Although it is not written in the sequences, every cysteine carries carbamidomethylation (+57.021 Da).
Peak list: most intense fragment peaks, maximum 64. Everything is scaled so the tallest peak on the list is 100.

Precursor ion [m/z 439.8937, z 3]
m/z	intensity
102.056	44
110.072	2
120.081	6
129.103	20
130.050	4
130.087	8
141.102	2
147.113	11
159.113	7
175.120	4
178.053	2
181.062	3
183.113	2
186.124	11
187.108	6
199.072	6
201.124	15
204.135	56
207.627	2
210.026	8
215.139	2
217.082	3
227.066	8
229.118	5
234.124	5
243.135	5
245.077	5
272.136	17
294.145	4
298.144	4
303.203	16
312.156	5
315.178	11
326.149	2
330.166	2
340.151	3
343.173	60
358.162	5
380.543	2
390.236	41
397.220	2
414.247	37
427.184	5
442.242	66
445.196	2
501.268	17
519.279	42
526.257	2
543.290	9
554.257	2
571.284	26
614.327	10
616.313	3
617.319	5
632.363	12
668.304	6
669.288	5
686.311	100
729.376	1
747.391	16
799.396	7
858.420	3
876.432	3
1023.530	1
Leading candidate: DAVREDIDSIGK, 60%; else DAVREIDDSIGK, 10%; else none of these, 30%
Precursor neutral mass: 1316.659 Da
Assignments for the leading candidate: imm E at 102.056 | y1-H2O at 129.103 | y1-NH3 at 130.087 | y1 at 147.113 | y3²⁺ at 159.113 | int SI-H2O at 183.113 | y2-H2O at 186.124 | y2-NH3 at 187.108 | int SI at 201.124 | y2 at 204.135 | int ED-CO at 217.082 | int ED-H2O at 227.066 | int DI at 229.118 | int ED at 245.077 | int EDI-H2O at 340.151 | int EDI at 358.162 | a4 at 414.247 | b4 at 442.242 | y5-H2O at 501.268 | y5 at 519.279 | a5 at 543.290 | b5-NH3 at 554.257 | b5 at 571.284 | y6 at 632.363 | b6-H2O at 668.304 | b6-NH3 at 669.288 | b6 at 686.311 | y7-H2O at 729.376 | y7 at 747.391 | b7 at 799.396 | y8-H2O at 858.420 | y8 at 876.432

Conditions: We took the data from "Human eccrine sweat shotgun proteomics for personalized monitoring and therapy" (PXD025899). The sample is from Homo sapiens. Protease for the digest: trypsin. Mass spectrometer: Q Exactive Plus. These are deconvoluted peaks, so an ion of higher charge, the precursor included, can appear at its 1+ m/z.